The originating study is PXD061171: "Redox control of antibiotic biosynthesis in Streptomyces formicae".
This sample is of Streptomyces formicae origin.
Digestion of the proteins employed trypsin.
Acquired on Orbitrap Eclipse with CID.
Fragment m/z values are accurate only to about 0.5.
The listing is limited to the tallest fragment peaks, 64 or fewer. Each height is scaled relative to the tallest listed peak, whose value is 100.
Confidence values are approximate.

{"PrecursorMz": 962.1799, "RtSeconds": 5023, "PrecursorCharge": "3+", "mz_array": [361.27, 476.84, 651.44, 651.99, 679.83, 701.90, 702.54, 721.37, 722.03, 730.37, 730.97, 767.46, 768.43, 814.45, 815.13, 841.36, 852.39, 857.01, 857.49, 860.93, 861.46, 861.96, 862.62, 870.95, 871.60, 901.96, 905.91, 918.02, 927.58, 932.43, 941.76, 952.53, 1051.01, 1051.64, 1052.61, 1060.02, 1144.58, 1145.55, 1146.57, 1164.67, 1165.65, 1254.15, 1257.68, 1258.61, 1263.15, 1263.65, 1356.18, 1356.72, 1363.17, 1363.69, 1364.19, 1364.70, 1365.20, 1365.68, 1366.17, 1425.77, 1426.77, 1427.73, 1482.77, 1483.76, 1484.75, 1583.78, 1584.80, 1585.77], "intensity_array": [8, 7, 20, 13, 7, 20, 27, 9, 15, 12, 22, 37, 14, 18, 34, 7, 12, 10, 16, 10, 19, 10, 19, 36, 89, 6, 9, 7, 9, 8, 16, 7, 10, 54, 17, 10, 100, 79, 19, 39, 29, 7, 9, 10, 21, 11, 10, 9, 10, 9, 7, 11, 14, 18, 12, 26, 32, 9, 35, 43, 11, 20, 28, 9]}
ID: (+304.21)-FVTDQGVLHTGPALPASGAGTLEWR
Confidence: 99%
Modified residues: a TMTpro tag on the N-terminus | Formula: C124[13C]7H203N33[15N]2O38 | Theoretical neutral mass: 2883.5204 Da | Matched intensity: 50% | Backbone bonds with an ion: 11 of 24 | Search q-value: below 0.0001 | Source protein: Putative secreted protein (KY5_3505, A0A291QAL8)
Explained peaks: y2 (361.27), y11 (1144.58), y12 (1257.68), y14 (1425.77), y15 (1482.77), y16 (1583.78), y17++ (860.93), y21++ (1060.02), b4 (767.46), b6 (952.53), b6++ (476.84), b7 (1051.64), b8 (1164.67), b9++ (651.44), b10++ (701.90), b11++ (730.37), b14++ (870.95), b23++ (1263.15), b24++ (1356.18), b13++ or y7-H2O (814.45), b4 M+1 (768.43), b7 M+1 (1052.61), y11 M+1 (1145.55), b8 M+1 (1165.65)